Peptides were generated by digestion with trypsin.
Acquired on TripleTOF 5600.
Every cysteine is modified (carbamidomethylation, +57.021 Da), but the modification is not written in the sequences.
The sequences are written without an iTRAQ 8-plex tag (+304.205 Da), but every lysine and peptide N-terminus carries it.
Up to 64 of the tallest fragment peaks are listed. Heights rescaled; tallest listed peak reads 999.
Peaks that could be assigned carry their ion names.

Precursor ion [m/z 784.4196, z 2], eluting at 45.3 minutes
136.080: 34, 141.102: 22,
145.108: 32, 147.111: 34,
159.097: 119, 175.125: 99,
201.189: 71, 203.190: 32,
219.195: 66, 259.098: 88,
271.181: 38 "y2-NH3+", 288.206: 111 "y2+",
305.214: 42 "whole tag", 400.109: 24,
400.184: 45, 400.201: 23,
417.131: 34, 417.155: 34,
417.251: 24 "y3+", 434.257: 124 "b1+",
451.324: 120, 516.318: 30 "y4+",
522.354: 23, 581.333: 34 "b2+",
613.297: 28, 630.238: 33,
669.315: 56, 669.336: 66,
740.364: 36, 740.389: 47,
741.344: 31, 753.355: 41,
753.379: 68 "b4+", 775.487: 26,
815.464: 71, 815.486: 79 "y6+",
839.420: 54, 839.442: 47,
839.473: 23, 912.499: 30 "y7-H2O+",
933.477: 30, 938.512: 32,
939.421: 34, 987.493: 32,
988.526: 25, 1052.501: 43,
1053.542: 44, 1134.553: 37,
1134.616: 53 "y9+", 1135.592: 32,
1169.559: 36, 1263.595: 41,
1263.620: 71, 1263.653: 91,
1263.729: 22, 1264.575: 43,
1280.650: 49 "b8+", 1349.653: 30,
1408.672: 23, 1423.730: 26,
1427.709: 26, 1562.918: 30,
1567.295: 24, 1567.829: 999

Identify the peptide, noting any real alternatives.
1. EFGDWLVEIR 99%

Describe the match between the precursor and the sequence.
Theoretical m/z 784.4247; mass error -6.5 ppm.